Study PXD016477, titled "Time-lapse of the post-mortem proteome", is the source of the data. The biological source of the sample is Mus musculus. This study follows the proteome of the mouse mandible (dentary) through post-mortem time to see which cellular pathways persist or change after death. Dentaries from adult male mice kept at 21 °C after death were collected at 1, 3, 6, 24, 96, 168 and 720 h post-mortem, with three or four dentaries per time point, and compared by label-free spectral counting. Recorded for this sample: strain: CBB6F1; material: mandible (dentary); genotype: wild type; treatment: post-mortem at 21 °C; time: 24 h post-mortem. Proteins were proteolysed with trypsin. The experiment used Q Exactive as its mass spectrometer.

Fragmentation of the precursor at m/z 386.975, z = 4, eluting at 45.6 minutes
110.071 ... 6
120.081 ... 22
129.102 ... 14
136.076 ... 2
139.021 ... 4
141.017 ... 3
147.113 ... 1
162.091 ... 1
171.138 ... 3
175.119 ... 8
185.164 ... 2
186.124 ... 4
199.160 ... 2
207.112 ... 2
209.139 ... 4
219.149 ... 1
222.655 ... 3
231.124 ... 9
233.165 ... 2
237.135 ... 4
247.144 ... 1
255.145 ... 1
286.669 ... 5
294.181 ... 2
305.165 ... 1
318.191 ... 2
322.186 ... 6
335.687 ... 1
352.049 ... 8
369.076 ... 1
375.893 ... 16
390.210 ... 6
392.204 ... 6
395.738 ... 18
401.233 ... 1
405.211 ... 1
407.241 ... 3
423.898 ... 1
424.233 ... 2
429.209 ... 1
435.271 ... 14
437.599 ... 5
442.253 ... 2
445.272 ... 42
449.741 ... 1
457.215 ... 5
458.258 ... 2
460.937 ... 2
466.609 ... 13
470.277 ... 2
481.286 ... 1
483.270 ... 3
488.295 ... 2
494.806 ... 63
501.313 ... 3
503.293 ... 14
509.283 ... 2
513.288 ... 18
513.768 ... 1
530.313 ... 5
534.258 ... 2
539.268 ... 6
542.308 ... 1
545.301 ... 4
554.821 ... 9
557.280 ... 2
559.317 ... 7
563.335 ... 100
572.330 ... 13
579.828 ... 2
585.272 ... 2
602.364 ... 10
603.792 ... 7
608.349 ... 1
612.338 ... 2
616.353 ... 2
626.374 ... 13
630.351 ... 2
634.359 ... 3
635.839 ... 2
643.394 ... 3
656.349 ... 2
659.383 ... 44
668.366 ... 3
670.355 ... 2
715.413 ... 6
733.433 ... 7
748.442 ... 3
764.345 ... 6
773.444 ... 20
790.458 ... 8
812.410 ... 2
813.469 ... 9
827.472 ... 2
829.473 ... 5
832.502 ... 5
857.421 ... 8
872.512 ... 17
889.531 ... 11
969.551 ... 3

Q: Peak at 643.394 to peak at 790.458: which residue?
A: Peak-to-peak difference 147.064; matches phenylalanine (F), residue mass 147.068.

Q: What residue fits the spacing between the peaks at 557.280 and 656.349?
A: For a gap of 99.069, the match is valine (V), with residue mass 99.068.

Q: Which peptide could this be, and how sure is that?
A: FSGKHVVFIAQRR
Estimated probability: 0.99

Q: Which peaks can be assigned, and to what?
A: {"y1": 175.119, "y4": 530.313, "y5": 643.394, "y6": 790.458, "y6 2+": 395.738, "y7": 889.531, "y7 2+": 445.272, "y8 2+": 494.806, "y9 2+": 563.335, "y9 3+": 375.893, "y11 3+": 437.599, "y12 3+": 466.609, "b5": 557.280, "b6": 656.349, "y3-NH3": 442.253, "y4-NH3": 513.288, "y5-NH3": 626.374, "y6-NH3": 773.444, "y7-NH3": 872.512, "y9-NH3 2+": 554.821, "b5-H2O": 539.268, "a2": 207.112, "internal GK": 186.124, "internal HV-CO": 209.139, "internal VF-CO": 219.149, "internal HV": 237.135, "internal VF": 247.144, "internal HVVF": 483.270, "immonium H": 110.071, "immonium F": 120.081}

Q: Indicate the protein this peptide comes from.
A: Small ribosomal subunit protein eS7 (Rps7, P62082), residues 87 to 99.

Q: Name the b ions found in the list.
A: b5 and b6.